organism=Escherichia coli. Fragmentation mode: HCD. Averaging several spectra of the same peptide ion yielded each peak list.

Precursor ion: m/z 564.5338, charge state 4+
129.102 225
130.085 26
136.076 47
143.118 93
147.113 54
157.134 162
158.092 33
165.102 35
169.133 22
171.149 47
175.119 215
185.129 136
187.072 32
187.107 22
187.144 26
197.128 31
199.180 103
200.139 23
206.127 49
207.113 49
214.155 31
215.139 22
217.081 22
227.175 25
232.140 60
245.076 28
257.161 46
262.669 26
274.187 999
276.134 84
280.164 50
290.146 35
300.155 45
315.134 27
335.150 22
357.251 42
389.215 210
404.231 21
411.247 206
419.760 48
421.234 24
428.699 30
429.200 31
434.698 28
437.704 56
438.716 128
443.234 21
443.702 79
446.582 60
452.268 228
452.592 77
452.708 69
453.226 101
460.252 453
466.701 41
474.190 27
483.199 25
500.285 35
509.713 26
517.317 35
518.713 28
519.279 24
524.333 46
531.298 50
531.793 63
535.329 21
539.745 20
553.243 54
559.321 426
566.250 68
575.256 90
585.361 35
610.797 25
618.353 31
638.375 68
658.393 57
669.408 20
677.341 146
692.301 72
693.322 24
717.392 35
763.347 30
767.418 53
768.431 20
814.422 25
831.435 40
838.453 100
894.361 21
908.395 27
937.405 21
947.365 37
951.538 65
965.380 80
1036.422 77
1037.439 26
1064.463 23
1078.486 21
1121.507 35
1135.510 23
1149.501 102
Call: LADELC[+57.0215]GRGHRC[+57.0215]TAVVADVR
Confidence: fairly high, 90%
Elemental formula: C91H155N33O30S2
Theoretical neutral mass: 2254.1059 Da
Explained intensity: 40%
Backbone bonds with an ion: 9 of 19
Source protein: Oxidoreductase UcpA (ucpA, P37440)
Species: Escherichia coli
Order not fixed by the main ion series: L1-A2, L5-A14
Interpreted peaks: 157.134 [a2], 158.092 [y1-NH3], 175.119 [y1], 185.129 [b2], 187.072 [internal-AD], 217.081 [internal-DE-CO], 245.076 [internal-DE], 257.161 [y2-NH3], 274.187 [y2], 280.164 [y5++], 300.155 [b3], 389.215 [y3], 429.200 [b4], 460.252 [y4], 559.321 [y5], 658.393 [y6]